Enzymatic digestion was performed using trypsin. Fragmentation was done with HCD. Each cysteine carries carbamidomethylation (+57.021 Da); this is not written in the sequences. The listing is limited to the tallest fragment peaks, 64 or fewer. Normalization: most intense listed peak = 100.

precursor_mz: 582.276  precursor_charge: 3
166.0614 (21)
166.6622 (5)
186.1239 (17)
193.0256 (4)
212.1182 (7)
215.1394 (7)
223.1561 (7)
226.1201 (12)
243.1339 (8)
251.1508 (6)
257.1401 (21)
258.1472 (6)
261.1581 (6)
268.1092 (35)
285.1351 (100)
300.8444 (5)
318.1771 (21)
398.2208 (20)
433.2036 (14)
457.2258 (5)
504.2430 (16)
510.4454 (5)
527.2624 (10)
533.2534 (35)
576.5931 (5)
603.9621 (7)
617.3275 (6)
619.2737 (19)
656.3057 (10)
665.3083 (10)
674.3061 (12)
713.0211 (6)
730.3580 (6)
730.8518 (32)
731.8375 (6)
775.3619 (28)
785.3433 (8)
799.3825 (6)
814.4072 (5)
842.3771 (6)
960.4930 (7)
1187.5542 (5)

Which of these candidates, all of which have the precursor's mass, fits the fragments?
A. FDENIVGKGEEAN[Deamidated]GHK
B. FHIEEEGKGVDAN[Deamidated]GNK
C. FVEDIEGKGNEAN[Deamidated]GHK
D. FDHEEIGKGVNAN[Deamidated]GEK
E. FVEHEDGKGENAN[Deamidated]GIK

Option B, FHIEEEGKGVDAN[Deamidated]GNK.

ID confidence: confident
Peak annotations: 261.1581 y2 +NK; 318.1771 y3 +G; 433.2036 y4 +N[Deamidated]; 504.2430 y5 +A; 619.2737 y6 +D; 775.3619 y8 +GV; 960.4930 y10 +GK; 674.3061 y13++ +EEE; 730.8518 y14++ +I; 799.3825 y15++ +H; 533.2534 y15+++; 285.1351 b2 +FH; 398.2208 b3 +I; 527.2624 b4 +E; 656.3057 b5 +E; 785.3433 b6 +E; 842.3771 b7 +G; 665.3083 y13-H2O++; 257.1401 a2; 576.5931 precursor-NH3+++; 186.1239 internal-GK; 215.1394 internal-IE-CO; 223.1561 internal-HI-CO; 243.1339 internal-IE; 251.1508 internal-HI